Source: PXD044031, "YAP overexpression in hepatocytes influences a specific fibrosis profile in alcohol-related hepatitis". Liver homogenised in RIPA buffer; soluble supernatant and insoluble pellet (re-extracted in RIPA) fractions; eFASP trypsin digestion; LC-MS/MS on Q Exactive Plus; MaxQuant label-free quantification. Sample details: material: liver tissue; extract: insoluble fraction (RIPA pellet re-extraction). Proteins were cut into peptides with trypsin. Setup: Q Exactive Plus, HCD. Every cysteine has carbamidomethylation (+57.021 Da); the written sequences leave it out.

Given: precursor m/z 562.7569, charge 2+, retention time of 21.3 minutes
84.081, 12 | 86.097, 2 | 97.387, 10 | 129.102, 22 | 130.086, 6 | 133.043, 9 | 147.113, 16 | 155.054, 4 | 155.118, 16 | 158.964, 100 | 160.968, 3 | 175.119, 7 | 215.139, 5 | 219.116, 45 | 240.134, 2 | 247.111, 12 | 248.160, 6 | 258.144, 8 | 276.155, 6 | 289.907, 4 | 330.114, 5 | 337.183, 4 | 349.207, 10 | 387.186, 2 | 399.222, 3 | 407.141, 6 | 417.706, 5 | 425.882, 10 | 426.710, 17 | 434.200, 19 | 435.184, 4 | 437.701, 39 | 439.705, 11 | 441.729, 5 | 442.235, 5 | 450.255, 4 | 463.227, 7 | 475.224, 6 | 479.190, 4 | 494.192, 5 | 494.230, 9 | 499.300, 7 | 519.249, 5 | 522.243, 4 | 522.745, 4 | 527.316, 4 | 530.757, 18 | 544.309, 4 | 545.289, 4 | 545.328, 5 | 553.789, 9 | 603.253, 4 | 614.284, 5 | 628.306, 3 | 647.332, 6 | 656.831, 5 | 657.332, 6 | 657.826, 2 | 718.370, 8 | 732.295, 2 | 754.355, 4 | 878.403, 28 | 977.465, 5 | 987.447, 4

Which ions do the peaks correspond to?
y1 +K	147.113
y2 +E	276.155
y5 +NKE	647.332
y6 +A	718.370
y7 +C	878.403
y7++	439.705
y8 +V	977.465
b2 +M[Oxidation]V	247.111
b3 +C	407.141
y1-H2O	129.102
y1-NH3	130.086
y2-H2O	258.144
y3-H2O	387.186
a2	219.116
p-CH4SO++	530.757
imm. K-NH3	84.081
imm. C(cam)	133.043

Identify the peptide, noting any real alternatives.
M[Oxidation]VCANKEEK
Certainty: confident, 99%

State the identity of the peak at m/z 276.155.
m/z 276.155 represents y2, namely the last 2 residues (EK), charge 1+.

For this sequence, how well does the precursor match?
Against the calculated m/z of 562.7574, the error is -0.8 ppm.